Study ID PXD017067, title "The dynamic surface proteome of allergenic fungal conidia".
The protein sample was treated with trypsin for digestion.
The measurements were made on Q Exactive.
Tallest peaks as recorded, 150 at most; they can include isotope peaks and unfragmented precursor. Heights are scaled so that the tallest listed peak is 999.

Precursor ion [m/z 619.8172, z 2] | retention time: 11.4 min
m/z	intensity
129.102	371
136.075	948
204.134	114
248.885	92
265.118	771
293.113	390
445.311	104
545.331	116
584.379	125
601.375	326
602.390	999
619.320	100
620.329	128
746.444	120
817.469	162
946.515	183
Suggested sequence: YEEAATELKGK
ID confidence: 0.99
PTMs: none
Mass error: +0.7 ppm
Share of listed intensity explained: 63%
Cleavages seen: 5 of 10
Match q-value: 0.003
From protein: Protein disulfide-isomerase (AFUA_2G06150, Q4WH99)
Position in protein: 67-77
Order taken from the database: Y1-E2, A5-E7, L8-K9, G10-K11
Peak identities: 129.102: y1-H2O | 136.075: imm(Y) | 204.134: y2 | 265.118: a2 | 293.113: b2 | 445.311: y4 | 746.444: y7 | 817.469: y8 | 946.515: y9